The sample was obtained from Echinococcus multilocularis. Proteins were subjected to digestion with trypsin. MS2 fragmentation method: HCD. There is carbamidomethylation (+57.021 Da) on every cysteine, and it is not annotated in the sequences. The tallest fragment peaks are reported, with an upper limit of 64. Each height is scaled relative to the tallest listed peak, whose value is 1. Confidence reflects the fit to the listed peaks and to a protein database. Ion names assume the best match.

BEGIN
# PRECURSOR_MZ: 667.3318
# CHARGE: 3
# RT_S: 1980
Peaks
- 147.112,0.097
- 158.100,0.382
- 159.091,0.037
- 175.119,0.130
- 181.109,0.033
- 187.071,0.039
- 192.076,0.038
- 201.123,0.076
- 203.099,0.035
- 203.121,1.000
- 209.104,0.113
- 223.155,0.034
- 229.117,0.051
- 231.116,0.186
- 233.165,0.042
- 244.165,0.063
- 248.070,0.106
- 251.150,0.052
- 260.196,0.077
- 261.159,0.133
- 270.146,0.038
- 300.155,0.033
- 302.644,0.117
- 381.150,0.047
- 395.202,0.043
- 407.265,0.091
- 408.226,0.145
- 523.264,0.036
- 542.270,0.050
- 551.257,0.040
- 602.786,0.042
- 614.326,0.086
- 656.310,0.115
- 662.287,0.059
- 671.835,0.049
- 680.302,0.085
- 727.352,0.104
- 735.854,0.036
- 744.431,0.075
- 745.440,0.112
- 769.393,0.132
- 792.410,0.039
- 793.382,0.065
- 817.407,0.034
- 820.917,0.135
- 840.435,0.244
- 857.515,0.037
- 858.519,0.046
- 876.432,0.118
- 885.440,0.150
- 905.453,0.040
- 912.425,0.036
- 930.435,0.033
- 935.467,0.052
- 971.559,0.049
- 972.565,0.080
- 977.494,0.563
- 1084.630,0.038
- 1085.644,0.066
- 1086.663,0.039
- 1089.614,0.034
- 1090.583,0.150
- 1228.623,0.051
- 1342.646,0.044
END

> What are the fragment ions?
y1 +R	175.12
y3 +GY	395.20
y4 +F	542.27
y5 +N	656.31
y6 +L	769.39
y7 +A	840.44
y8 +H	977.49
y9 +I	1090.58
y10++ +H	614.33
y11 +D	1342.65
y11++	671.84
y12++ +Q	735.85
y13++ +I	792.41
y14++ +G	820.92
y15++ +E	885.44
b2 +MV	231.12
y12-NH3++	727.35
y15-H2O++	876.43
a2	203.12
int(HA-CO)	181.11
int(EG)	187.07
int(VE-CO)	201.12
int(HA)	209.10
int(HI-CO)	223.16
int(VE)	229.12
int(HI)	251.15
int(EGI)	300.16
int(QDH)	381.15

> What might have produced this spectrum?
MVEGIQDHIHALNFGYR 99%

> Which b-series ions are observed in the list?
b2.

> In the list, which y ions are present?
y1, y3, y4, y5, y6, y7, y8, y9, y10, y11, y12, y13, y14 and y15.